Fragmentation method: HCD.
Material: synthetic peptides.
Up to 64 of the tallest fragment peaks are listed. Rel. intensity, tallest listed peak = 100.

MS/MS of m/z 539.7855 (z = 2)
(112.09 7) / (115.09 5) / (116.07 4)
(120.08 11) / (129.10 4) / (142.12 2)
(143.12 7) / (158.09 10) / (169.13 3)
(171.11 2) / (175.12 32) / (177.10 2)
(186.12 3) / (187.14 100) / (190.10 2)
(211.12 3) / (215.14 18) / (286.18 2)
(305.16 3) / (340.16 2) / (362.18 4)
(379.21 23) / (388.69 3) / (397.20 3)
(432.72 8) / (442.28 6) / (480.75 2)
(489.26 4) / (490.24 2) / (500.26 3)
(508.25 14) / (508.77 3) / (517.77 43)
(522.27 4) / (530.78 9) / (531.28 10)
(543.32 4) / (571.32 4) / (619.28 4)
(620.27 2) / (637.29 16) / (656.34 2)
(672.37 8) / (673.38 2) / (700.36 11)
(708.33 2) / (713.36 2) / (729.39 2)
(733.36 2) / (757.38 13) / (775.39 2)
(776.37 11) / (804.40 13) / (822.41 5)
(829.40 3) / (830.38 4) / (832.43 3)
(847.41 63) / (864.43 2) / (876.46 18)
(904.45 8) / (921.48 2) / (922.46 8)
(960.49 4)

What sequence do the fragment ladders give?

Converting the precursor at m/z 539.7855 (2+) to neutral mass gives 1077.556 Da.

y series (read from the C-terminus; start 19.018, water plus a proton):
y1 175.12: +156.10 = R
y3 379.21: +204.09 = tentatively F + G, order unknown
y4 508.25: +129.04 = E
y5 637.29: +129.04 = E
y7 864.43: +227.14 = tentatively A + R, or L/I + N, or Q + V, order unknown
Beyond the last y ion, up to the whole peptide (MH+): 214.13 = tentatively L/I + T, order unknown

b series, N-terminal residue first, counted from a proton (1.007):
b2 215.14: +214.13 = tentatively L/I + T, order unknown
b3 286.18: +71.04 = A
b4 442.28: +156.10 = R
b5 571.32: +129.04 = E
b6 700.36: +129.04 = E
b7 757.38: +57.02 = G
b8 904.45: +147.07 = F
Interval from the last b ion to the full peptide (MH+ less H2O): 156.10 = R

These singly charged ions give only part of the sequence: [214.13]AREEGFR.

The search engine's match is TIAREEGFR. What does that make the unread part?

The gap of 214.13 is TI, calculated 214.132.
The whole peptide comes to 1077.557 Da, against 1077.556 measured.

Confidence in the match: confident
Peak identities: 175.12 y1, 379.21 y3, 508.25 y4, 637.29 y5, 397.20 y6^2+, 864.43 y7, 432.72 y7^2+, 489.26 y8^2+, 215.14 b2, 286.18 b3, 442.28 b4, 571.32 b5, 700.36 b6, 757.38 b7, 904.45 b8, 158.09 y1-NH3, 305.16 y2-NH3, 362.18 y3-NH3, 490.24 y4-H2O, 619.28 y5-H2O, 776.37 y6-NH3, 388.69 y6-NH3^2+, 847.41 y7-NH3, 960.49 y8-NH3, 480.75 y8-NH3^2+, 187.14 a2, 543.32 a5, 672.37 a6, 729.39 a7, 876.46 a8, 530.78 precursor-H2O^2+, 531.28 precursor-NH3^2+, 112.09 R-NH3 immonium, 120.08 F immonium